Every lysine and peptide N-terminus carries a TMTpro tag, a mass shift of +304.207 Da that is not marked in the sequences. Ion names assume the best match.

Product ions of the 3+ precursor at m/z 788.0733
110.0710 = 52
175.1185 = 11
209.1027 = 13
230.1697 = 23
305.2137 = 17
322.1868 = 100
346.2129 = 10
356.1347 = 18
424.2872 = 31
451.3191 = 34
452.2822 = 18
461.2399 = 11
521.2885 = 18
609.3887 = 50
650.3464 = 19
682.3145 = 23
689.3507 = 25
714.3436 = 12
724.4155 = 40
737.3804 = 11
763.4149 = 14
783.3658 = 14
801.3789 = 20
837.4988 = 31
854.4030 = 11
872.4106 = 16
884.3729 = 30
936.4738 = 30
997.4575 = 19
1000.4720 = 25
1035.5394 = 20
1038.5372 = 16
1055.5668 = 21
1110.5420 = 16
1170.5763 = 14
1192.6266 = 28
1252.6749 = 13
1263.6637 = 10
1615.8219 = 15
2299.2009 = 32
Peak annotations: 451.3191 is y1 +K, 609.3887 is y3 +GT, 724.4155 is y4 +D, 837.4988 is y5 +L, 1055.5668 is y6 +W(diox), 1192.6266 is y7 +H, 1263.6637 is y8 +A, 452.2822 is b1 +F, 714.3436 is b3 +M(ox)D, 801.3789 is b4 +S, 872.4106 is b5 +A, 1000.4720 is b6 +Q, 1170.5763 is b8 +VA, 1038.5372 is y6-NH3, 737.3804 is y10-NH3(2+), 650.3464 is b3-CH4SO, 783.3658 is b4-H2O, 854.4030 is b5-H2O, 936.4738 is b6-CH4SO, 1035.5394 is b7-CH4SO, 424.2872 is a1, 209.1027 is int(AH), 356.1347 is int(HW(diox)), 110.0710 is imm(H), 305.2137 is intact tag
Peptide call: FM(ox)DSAQVAHW(diox)LDGTK
Match confidence: 0.90
Precursor mass error: +2.6 ppm | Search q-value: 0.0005 | From protein: Band 4.1-like protein 5 (Epb41l5, Q8BGS1) | Taxon: Mus musculus | Order not shown by the fragments: M2-D3, G13-T14

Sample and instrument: Sampled organism(s): Mus musculus. Sample details: strain: C57BL/6J; genotype: wild type; mixed in run: ages 6, 15, 24 and 30 months. Protease used: trypsin. The instrument in this experiment was Orbitrap Fusion Lumos.